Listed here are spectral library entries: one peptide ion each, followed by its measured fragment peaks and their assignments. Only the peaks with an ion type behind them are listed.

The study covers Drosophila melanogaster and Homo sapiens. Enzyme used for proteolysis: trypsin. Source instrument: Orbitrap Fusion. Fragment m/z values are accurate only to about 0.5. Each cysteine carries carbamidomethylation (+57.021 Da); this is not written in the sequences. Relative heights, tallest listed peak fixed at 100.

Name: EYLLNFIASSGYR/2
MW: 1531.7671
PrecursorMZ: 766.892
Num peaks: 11
120.0 100 Imm-F
136.0 77 Imm-Y
175.2 34 y(1)
265.1 37 a(2)
293.0 34 b(2)
633.3 29 b(5)
640.2 47 y(6)
753.2 27 y(7)
763.4 24 b(6)-17
900.3 30 y(8)
1014.4 33 y(9)
Conf.: confident, 99%

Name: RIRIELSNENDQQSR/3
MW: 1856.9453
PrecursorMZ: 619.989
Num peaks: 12
129.1 52 a(1)
175.1 25 y(1)
496.0 11 y(8)^2+
518.2 25 y(4)
556.4 15 b(9)^2+
595.8 14 y(10)^2+
613.4 13 b(10)^2+
614.2 100 p-18^3+
670.8 58 b(11)^2+
747.3 11 y(6)
851.4 51 y(14)^2+
982.6 14 b(8)
Conf.: confident, 99%

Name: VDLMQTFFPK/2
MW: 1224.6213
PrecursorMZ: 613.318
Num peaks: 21
120.0 79 Imm-F
129.1 37 y(1)-18
147.1 28 y(1)
187.1 55 a(2)
215.1 72 b(2)
226.2 27 y(2)-18
244.1 100 y(2)
328.1 45 b(3)
391.2 42 y(3)
459.1 13 b(4)
538.2 21 y(4)
639.3 37 y(5)
640.2 15 y(5) isotope
767.3 74 y(6)
768.3 35 y(6) isotope
898.3 72 y(7)
899.4 28 y(7) isotope
1011.3 48 y(8)
1012.3 24 y(8) isotope
1126.4 34 y(9)
1127.4 21 y(9) isotope
Conf.: confident, 99%

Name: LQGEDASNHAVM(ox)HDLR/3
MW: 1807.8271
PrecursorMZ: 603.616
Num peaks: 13
157.1 13 y(1)-18
175.1 24 y(1)
225.1 26 b(2)-17
242.1 39 b(2)
288.2 100 y(2)
403.2 12 y(3)
497.8 18 y(8)^2+
540.4 14 y(4)
633.9 16 y(11)^2+
687.4 17 y(5)
691.5 28 y(12)^2+
752.4 64 b(14)-18^2+
784.4 87 y(14)^2+
Conf.: confident, 99%